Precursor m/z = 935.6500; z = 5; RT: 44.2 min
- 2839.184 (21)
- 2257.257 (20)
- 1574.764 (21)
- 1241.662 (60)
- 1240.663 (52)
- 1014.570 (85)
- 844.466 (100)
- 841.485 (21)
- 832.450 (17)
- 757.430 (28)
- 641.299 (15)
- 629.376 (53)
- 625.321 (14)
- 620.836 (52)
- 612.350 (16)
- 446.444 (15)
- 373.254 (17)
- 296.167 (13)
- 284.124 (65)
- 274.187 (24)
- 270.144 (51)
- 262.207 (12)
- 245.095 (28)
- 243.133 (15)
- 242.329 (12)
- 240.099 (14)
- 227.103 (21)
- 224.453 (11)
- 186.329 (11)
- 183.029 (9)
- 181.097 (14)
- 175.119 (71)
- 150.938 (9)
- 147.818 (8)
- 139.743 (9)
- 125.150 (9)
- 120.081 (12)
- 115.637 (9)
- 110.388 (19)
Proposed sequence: QDHRSSLEEEQNLFIDVDC[Carbamidomethyl]KHPEAILTPMPEGLSQQQVVR at M+1 (very weak, 20%); else QDHRSSLEEEQN[Deamidated]LFIDVDC[Carbamidomethyl]KHPEAILTPMPEGLSQQQVVR (very weak, 15%); else Q[Deamidated]DHRSSLEEEQNLFIDVDC[Carbamidomethyl]KHPEAILTPMPEGLSQQQVVR (very weak, 15%); else QDHRSSLEEEQ[Deamidated]NLFIDVDC[Carbamidomethyl]KHPEAILTPMPEGLSQQQVVR (very weak, 10%)
Marked peaks (first sequence): Imm-F (120.081) | y1 (175.119) | internal-PE (227.103) | internal-LE (243.133) | y2 (274.187) | internal-PEG (284.124) | y3 (373.254) | y5-NH3 (612.350) | y11^2 (620.836) | y5 (629.376) | y6 (757.430) | y7 (844.466) | y9 (1014.570) | y11 (1240.663) | y11+i (1241.662)

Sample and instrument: The biological material was derived from Homo sapiens. These are HCD spectra.